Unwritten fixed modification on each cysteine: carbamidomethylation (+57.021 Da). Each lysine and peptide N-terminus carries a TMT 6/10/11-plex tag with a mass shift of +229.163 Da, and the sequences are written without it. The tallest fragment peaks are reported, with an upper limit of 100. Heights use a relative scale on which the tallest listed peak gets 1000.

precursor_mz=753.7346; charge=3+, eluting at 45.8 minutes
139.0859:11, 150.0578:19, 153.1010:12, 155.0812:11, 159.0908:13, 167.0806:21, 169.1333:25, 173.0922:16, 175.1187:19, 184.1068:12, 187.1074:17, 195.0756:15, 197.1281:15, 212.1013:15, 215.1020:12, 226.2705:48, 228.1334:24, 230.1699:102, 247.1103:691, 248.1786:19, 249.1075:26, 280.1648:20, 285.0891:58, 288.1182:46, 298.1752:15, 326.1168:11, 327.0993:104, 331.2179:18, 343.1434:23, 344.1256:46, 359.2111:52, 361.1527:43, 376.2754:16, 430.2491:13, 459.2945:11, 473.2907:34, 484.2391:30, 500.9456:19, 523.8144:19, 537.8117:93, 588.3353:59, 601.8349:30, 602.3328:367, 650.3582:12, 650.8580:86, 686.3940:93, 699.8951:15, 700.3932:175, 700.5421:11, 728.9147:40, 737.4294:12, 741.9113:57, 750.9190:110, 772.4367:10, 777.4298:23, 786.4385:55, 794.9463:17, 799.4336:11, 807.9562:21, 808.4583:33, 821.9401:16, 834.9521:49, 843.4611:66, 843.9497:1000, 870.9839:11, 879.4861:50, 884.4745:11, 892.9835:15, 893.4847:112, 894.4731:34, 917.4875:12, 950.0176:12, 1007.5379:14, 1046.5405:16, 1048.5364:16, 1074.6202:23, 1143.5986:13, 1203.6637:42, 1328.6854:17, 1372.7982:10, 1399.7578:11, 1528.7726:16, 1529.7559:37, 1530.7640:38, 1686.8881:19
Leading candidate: EAGTKEEPVTADVINPM
Conf.: very strong
Mass error: -2.2 ppm | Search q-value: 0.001 | From protein: U4/U6.U5 tri-snRNP-associated protein 1 (SART1, O43290) | Location: 143-159 | Organism: Homo sapiens | Measured neutral mass: 2258.182 Da
Interpreted peaks:
150.0578 → y(1)
155.0812 → internal TA-H2O
169.1333 → internal PV-CO
173.0922 → internal TA
184.1068 → internal NP-CO
187.1074 → internal DV-CO
197.1281 → internal PV
212.1013 → internal NP
215.1020 → internal DV
228.1334 → internal IN
230.1699 → tag ion
247.1103 → y(2)
280.1648 → internal PVT-H2O
288.1182 → internal TAD
298.1752 → internal PVT
331.2179 → a(1)
343.1434 → y(3)-H2O
344.1256 → y(3)-NH3
359.2111 → b(1)
361.1527 → y(3)
430.2491 → b(2)
473.2907 → b(5)^2
484.2391 → internal PVTAD
537.8117 → b(6)^2
602.3328 → b(7)^2
650.8580 → b(8)^2
700.3932 → b(9)^2
741.9113 → b(10)-H2O^2
750.9190 → b(10)^2
777.4298 → b(11)-H2O^2
786.4385 → b(11)^2
843.9497 → b(12)^2
884.4745 → b(13)-H2O^2
893.4847 → b(13)^2
950.0176 → b(14)^2
1074.6202 → b(6)
1203.6637 → b(7)
1686.8881 → b(12)

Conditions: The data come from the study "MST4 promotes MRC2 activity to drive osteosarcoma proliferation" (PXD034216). Taxonomy: Homo sapiens. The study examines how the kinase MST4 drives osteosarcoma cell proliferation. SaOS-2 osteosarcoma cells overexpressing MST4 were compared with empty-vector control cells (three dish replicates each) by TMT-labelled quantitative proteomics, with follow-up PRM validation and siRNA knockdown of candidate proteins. Sample details: strain: SaOS-2; material: osteosarcoma cells; tmt mix: MST4 overexpression and empty vector control, three replicates each. Digest: trypsin. Tandem mass spectra were obtained on Orbitrap Fusion by means of HCD fragmentation.